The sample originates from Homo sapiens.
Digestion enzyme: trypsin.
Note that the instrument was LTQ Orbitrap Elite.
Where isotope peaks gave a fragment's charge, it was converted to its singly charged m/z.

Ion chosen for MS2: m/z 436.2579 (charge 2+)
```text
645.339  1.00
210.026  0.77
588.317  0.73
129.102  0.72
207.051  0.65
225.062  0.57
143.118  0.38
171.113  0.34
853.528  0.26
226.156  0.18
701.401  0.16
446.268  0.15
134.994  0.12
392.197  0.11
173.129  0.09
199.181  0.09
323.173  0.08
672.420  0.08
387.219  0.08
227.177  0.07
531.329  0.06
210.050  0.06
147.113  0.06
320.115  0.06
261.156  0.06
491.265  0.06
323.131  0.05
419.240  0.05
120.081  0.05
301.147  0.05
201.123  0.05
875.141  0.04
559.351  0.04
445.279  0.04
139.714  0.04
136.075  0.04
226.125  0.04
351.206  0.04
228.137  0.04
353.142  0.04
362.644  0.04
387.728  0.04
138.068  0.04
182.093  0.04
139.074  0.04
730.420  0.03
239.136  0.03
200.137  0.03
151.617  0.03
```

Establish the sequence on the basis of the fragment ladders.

Precursor record: m/z 436.2579 | charge 2+ | neutral mass 870.501 Da.

y series from the C-terminal end, starting value H2O + H+ (19.018):
y1 147.113: +128.095 = K
y2 261.156: +114.043 = N
y3 392.197: +131.041 = M
y4 491.265: +99.068 = V
y5 588.317: +97.052 = P
y6 701.401: +113.084 = L/I
The gap from the last y ion to the whole peptide (MH+) is 170.11, which corresponds to perhaps A + V, or G + L/I (order unknown)

Result: {170.11}LPVMNK, incomplete where a mass is shown. Any L could be I.

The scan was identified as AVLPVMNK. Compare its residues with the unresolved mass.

The gap of 170.11 is AV, calculated 170.106.
Peptide mass: 870.500 Da (calculated).

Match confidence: confident, 99%
Marked peaks:
129.102 → y1-H2O
143.118 → a2
147.113 → y1
171.113 → b2
261.156 → y2
351.206 → y6^2
392.197 → y3
491.265 → y4
588.317 → y5
701.401 → y6